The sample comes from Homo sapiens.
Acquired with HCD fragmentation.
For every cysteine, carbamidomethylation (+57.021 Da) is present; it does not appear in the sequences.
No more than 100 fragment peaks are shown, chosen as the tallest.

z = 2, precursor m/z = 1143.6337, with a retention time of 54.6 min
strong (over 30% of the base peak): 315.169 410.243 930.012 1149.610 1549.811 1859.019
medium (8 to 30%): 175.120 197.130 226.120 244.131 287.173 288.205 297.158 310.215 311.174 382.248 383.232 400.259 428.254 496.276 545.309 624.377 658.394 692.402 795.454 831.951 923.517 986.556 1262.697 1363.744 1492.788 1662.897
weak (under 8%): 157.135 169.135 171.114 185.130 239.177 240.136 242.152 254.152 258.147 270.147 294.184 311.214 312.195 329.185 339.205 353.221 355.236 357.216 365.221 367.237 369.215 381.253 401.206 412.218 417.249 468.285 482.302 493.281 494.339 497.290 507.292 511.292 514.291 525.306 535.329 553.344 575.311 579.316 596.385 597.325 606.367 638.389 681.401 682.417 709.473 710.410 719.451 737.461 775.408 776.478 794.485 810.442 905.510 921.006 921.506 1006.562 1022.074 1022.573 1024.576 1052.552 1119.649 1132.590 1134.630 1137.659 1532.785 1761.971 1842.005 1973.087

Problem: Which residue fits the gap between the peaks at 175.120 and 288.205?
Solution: gap=113.085; residue=leucine or isoleucine (L/I); residue mass=113.084

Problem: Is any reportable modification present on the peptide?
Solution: Nope.

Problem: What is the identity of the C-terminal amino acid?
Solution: R, arginine.

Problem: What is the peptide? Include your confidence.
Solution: GSVALPVLGETLPEQHLQELR
Confidence in the match: 0.99

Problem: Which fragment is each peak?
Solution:
157.135: internal AL-CO
169.135: internal PV-CO
171.114: internal VA
175.120: y1
185.130: internal AL
197.130: internal PV
226.120: b3-H2O
240.136: internal SVA-H2O
242.152: internal LQ
244.131: b3
258.147: internal SVA
287.173: a4
288.205: y2
294.184: internal TLP-H2O
297.158: b4-H2O
310.215: internal LPV
312.195: internal TLP
315.169: b4
367.237: internal PVLG
381.253: internal VALP
400.259: a5
401.206: internal LGET
410.243: b5-H2O
417.249: y3
428.254: b5
507.292: b6-H2O
525.306: b6
545.309: y4
596.385: a7
606.367: b7-H2O
624.377: b7
658.394: y5
719.451: b8-H2O
737.461: b8
775.408: y13 2+
776.478: b9-H2O
794.485: b9
795.454: y6
831.951: y14 2+
905.510: b10-H2O
921.006: y16-H2O 2+
921.506: y16-NH3 2+
930.012: y16 2+
986.556: y17 2+
1006.562: b11-H2O
1022.074: y18 2+
1022.573: y18 2+ iso1
1024.576: b11
1052.552: y8
1119.649: b12-H2O
1132.590: y9-NH3
1134.630: parent-H2O 2+
1137.659: b12
1149.610: y9
1262.697: y10
1492.788: y12
1532.785: y13-NH3
1549.811: y13
1662.897: y14
1761.971: y15
1842.005: y16-NH3
1859.019: y16

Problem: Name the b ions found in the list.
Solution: b3, b4, b5, b6, b7, b8, b9, b11 and b12.